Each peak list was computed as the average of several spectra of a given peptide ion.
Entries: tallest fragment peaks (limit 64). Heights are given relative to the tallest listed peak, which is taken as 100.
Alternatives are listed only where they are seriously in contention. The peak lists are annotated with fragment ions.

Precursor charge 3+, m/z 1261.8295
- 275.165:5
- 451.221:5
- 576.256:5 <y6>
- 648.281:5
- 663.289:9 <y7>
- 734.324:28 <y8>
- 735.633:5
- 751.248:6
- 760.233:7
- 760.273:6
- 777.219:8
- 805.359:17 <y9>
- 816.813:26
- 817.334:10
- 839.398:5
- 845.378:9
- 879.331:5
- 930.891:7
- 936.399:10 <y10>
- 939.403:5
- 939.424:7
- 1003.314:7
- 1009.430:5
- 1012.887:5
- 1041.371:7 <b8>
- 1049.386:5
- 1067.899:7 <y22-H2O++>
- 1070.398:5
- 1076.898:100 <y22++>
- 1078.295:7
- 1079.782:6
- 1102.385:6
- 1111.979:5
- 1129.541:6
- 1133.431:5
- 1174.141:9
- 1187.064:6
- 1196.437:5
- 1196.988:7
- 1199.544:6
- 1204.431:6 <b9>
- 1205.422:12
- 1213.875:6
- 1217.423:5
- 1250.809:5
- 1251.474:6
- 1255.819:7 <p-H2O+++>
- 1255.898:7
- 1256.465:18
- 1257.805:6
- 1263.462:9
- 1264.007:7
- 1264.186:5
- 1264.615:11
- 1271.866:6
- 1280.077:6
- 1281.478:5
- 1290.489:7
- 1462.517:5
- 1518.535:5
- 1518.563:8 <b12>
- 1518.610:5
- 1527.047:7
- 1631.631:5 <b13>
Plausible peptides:
1. [Acetyl]-MDEEEHEVYGQEIPEDGDMDGADVDMAASGDDAAK (confidence 90%)
Mods: acetylation on the N-terminus
Molecular formula: C152H227N39O68S3
Calculated mass: 3782.4666 Da
Intensity explained: 37%
Bonds covered: 9 of 34

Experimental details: Species of origin: Zea mays. Fragmentation was carried out by CID.